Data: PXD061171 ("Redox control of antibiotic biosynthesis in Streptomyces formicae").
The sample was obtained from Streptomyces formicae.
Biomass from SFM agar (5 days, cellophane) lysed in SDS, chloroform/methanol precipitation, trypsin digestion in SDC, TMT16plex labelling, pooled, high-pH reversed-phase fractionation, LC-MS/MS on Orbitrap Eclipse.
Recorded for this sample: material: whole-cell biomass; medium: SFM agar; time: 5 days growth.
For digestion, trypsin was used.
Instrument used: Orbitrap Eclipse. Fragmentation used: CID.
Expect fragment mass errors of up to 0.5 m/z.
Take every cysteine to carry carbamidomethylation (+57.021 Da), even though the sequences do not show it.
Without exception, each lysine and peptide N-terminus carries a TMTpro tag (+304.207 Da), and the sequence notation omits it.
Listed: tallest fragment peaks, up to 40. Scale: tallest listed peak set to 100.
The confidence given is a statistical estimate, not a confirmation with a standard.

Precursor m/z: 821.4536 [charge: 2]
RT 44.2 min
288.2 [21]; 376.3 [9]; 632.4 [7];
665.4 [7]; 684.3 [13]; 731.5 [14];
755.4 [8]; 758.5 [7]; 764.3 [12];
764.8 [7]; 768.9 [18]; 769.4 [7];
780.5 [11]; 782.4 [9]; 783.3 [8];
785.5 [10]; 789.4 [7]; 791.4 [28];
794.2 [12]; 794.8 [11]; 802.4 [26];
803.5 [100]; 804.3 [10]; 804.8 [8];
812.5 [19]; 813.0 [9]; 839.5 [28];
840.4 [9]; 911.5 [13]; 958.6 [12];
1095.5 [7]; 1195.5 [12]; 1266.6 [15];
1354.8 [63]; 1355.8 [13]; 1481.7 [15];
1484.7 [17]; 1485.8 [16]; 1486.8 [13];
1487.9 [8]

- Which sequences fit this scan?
  AAGQVAGVHSGDLR
Est. probability: 99%

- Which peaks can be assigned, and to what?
  - 288.2: y(2)
- 376.3: b(1)
- 632.4: b(4)
- 684.3: y(6)
- 731.5: b(5)
- 785.5: b(6)-NH3
- 802.4: b(6)
- 812.5: precursor-H2O++
- 840.4: y(8)
- 911.5: y(9)
- 958.6: b(8)
- 1095.5: b(9)
- 1195.5: y(12)
- 1266.6: y(13)
- 1354.8: b(12)
- 1355.8: b(12) iso1

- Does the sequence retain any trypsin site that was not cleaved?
  None present.

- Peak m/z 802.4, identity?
  The ion at m/z 802.4 is b(6), corresponding to the first 6 residues (AAGQVA), charge 1+.

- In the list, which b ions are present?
  b1, b4, b5, b6, b8, b9 and b12.

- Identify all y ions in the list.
  y2, y6, y8, y9, y12 and y13.